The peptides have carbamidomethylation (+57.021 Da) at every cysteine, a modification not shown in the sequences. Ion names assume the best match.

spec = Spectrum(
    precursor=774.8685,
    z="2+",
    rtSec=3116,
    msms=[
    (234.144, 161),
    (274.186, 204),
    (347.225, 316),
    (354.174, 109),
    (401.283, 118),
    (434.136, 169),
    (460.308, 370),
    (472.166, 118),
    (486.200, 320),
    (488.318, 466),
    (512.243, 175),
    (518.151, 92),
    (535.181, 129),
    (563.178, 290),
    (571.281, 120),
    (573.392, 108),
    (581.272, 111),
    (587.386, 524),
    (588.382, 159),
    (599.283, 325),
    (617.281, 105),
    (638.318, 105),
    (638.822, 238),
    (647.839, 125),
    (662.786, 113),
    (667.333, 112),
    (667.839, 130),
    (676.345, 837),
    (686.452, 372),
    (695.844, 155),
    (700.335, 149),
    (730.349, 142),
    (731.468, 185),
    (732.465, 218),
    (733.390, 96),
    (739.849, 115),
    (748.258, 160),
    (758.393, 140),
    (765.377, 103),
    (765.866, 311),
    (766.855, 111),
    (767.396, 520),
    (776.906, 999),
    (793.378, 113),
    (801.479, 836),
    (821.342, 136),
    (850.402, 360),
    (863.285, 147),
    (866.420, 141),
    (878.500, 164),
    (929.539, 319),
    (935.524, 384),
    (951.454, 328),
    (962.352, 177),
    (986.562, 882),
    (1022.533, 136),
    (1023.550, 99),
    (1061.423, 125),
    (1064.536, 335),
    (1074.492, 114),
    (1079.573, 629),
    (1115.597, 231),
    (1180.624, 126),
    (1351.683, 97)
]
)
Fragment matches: 401.283 -> y3, 488.318 -> y4, 587.386 -> y5, 686.452 -> y6, 801.479 -> y7, 929.539 -> y8, 986.562 -> y9, 1115.597 -> y10, 638.318 -> y11 2+, 695.844 -> y12 2+, 434.136 -> b4, 563.178 -> b5, 748.258 -> b7, 863.285 -> b8, 962.352 -> b9, 1061.423 -> b10, 730.349 -> y13-H2O 2+, 535.181 -> a5, 765.866 -> prec-H2O 2+
Best hit: ASDCEGQDVVSLLR [0.99]
Matched intensity: 36%; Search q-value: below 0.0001; Organism: Homo sapiens; Measured neutral mass: 1547.722 Da

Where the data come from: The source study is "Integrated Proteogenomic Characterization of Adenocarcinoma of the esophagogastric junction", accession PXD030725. This one is from Homo sapiens. The sample: material: esophagogastric junction tissue. The protease used was trypsin. Spectra were acquired on autoflex.